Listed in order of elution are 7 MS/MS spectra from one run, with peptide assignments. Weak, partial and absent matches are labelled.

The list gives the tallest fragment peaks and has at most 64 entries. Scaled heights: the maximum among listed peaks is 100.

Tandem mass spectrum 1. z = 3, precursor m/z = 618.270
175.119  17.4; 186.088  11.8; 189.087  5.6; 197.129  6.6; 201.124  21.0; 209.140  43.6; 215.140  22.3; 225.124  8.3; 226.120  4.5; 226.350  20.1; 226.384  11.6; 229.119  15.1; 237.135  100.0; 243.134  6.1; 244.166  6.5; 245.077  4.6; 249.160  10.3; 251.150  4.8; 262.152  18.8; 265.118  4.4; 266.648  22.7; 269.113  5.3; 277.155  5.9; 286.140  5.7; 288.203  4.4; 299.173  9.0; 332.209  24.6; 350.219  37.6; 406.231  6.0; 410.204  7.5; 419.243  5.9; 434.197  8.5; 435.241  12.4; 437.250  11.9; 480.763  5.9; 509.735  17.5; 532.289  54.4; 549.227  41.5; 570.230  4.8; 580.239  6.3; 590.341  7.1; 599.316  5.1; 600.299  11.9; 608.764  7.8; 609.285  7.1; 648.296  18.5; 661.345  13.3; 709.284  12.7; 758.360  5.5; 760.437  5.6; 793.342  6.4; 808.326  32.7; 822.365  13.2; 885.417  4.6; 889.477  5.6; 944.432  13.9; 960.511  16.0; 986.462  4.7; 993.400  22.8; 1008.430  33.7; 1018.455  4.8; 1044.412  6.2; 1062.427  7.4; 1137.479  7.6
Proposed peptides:
1. ESVKSEDGDDEEPPYR selected as M+1 - leaning
Peak annotations:
- 175.119: y1
- 532.289: y4
- 266.648: y4++
- 1062.427: b10
- 709.284: b13++
- 1044.412: b10-H2O
- 189.087: a2

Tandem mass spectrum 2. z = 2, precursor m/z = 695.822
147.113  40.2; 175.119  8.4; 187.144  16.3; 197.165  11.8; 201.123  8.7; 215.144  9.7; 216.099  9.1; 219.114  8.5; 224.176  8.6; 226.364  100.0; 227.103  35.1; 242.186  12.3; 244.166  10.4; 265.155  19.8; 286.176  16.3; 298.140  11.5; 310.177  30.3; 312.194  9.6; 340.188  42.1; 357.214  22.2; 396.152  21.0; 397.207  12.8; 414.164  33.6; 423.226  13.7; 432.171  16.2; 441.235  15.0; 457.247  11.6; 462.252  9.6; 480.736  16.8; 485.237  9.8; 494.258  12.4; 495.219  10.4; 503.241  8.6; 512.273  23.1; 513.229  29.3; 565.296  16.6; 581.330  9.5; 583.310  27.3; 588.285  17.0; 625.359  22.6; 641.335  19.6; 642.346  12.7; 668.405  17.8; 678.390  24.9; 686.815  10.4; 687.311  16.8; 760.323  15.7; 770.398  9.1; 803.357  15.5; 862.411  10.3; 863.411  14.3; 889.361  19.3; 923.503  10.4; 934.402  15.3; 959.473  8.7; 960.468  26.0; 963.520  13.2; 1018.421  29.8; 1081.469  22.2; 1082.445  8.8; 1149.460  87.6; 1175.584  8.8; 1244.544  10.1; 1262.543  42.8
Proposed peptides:
1. KLMEEGDMFYK - confident
Backbone bonds with an ion: 7 of 10
Peak annotations:
- 147.113: y1
- 310.177: y2
- 457.247: y3
- 588.285: y4
- 1018.421: y8
- 1149.460: y9
- 1262.543: y10
- 242.186: b2
- 803.357: b7
- 934.402: b8
- 1081.469: b9
- 1244.544: b10
- 224.176: b2-H2O
- 686.815: parent-H2O++
- 687.311: parent-NH3++

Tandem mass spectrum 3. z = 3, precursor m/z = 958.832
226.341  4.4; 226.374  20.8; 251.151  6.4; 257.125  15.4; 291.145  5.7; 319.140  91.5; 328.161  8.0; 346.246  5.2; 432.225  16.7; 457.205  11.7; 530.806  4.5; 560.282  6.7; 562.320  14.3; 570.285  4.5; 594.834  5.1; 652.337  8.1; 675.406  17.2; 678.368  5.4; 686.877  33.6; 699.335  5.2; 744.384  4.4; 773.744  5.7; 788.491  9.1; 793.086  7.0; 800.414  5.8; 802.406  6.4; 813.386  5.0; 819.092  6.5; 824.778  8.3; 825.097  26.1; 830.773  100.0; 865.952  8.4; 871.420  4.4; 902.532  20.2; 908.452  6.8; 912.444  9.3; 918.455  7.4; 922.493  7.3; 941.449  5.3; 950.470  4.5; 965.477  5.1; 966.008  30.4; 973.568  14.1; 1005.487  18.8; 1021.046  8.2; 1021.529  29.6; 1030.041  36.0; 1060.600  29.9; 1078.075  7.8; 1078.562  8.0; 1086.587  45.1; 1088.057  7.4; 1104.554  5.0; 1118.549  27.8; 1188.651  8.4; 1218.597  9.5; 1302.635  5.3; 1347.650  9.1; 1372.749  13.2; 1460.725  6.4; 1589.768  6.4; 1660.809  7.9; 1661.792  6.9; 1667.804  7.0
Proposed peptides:
1. LLHNHLKNSSNTSVGSPSNTIGRTPSR - doubtful
Peak annotations:
- 865.952: y17++
- 800.414: y16-NH3++

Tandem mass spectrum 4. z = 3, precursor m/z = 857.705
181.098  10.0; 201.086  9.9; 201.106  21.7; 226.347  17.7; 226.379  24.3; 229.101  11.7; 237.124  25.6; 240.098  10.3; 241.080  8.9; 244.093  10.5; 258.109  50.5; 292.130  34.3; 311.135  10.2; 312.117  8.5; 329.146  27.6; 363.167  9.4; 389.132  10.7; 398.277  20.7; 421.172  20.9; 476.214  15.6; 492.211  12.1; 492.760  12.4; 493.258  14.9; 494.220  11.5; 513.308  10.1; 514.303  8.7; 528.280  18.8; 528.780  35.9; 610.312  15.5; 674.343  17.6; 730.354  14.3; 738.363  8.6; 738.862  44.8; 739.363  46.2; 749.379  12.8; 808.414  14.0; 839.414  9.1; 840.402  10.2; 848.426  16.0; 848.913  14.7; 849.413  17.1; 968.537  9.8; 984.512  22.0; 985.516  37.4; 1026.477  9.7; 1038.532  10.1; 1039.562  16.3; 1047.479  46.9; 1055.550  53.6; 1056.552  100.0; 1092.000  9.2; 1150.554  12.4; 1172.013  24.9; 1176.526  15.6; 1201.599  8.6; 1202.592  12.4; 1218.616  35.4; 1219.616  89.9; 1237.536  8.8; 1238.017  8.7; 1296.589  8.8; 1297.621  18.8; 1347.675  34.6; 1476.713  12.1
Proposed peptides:
1. PMC[Carbamidomethyl]MTSVQMSNKEPEDMITGER - leaning
Peak annotations:
- 181.098: y3++
- 1047.479: y9
- 1176.526: y10
- 1026.477: y18++
- 1092.000: y19++
- 1172.013: y20++
- 1237.536: y21++
- 229.101: b2
- 389.132: b3
- 201.106: a2

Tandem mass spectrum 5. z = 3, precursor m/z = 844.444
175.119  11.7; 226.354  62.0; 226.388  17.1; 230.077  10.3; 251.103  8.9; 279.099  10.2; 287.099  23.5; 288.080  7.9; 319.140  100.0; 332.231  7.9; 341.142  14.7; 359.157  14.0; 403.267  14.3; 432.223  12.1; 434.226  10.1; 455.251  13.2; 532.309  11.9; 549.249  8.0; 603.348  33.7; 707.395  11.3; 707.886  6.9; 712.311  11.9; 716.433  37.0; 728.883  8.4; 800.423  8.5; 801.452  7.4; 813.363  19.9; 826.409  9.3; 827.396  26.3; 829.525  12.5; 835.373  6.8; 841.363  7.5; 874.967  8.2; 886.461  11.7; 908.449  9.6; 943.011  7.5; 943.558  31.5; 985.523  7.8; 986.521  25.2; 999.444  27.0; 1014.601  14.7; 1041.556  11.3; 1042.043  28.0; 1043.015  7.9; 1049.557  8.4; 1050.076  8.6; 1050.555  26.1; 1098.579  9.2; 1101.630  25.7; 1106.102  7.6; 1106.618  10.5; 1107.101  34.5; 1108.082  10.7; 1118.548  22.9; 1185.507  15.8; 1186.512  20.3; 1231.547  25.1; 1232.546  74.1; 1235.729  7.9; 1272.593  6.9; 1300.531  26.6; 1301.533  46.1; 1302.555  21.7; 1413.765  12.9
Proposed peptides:
1. NGFIQSLKDDPSQSANLLAEAK[Carbamidomethyl]K - leaning
Peak annotations:
- 332.231: y2
- 403.267: y3
- 532.309: y4
- 603.348: y5
- 716.433: y6
- 829.525: y7
- 943.558: y8
- 1014.601: y9
- 1101.630: y10
- 1413.765: y13
- 707.395: y13++
- 886.461: y16++
- 943.011: y17++
- 986.521: y18++
- 1050.555: y19++
- 1107.101: y20++
- 319.140: b3
- 432.223: b4
- 1118.548: b10
- 908.449: b17++
- 1041.556: y19-H2O++
- 1042.043: y19-NH3++
- 1098.579: y20-NH3++
- 985.523: b9-H2O
- 359.157: int. KDD

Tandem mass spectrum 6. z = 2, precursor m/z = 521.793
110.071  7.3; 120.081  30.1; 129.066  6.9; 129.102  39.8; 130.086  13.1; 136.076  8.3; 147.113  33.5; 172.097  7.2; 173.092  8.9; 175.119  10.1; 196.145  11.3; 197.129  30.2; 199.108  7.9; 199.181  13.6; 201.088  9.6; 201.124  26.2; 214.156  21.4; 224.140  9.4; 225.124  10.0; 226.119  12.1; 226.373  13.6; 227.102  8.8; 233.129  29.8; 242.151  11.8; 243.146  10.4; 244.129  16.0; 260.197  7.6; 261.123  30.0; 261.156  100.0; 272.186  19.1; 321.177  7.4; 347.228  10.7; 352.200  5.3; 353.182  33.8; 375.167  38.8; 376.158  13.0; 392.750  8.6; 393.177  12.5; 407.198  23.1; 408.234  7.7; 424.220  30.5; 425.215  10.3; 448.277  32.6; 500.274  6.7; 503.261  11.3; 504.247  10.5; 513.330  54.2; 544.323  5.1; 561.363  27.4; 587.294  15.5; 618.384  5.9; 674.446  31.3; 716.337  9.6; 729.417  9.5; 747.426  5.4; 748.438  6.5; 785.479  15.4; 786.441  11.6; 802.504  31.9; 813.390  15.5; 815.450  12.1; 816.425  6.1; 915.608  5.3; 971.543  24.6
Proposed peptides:
1. AELE[Dehydrated]ALLSSK - doubtful
2. AE[Dehydrated]LEALLSSK - doubtful
Same sequence; the site is what is uncertain.
Peak annotations (top candidate):
- 147.113: y1
- 321.177: y3
- 618.384: y6
- 729.417: y7
- 971.543: y9
- 201.088: b2
- 129.102: y1-H2O
- 130.086: y1-NH3
- 407.198: b4-H2O
- 173.092: a2

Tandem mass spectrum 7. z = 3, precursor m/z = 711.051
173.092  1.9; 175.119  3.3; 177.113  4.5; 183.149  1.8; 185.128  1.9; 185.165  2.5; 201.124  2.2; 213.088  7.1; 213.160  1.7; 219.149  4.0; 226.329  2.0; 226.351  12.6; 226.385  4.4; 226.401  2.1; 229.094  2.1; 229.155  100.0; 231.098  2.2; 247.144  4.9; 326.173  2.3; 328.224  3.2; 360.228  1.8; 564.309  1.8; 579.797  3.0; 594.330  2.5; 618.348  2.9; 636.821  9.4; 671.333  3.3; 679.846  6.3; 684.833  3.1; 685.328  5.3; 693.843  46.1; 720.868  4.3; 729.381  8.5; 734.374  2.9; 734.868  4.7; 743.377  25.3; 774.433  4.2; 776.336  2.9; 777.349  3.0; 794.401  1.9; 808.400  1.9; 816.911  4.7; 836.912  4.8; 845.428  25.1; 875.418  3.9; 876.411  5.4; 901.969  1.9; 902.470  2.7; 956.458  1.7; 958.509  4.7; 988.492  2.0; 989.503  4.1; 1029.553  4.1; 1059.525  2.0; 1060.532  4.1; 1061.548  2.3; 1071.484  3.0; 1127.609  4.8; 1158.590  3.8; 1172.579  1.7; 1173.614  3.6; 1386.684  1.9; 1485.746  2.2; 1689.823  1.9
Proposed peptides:
1. LEQEILDFIGNNESPRKK selected as M+1 - doubtful
2. VFHSSLQSISSLDGQGKRGK - doubtful
Different peptides fit this precursor.
Peak annotations (top candidate):
- 1029.553: y9
- 988.492: b8
- 1158.590: b10
- 1386.684: b12
- 989.503: b8 isotope

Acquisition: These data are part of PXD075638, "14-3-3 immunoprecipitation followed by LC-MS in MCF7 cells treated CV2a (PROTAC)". The specimen is from Homo sapiens. Conditions of this sample: strain: MCF7; material: cells; extract: pan-14-3-3 immunoprecipitation. Cleavage enzyme: trypsin. Instrument: Orbitrap Exploris 480; fragmentation: HCD.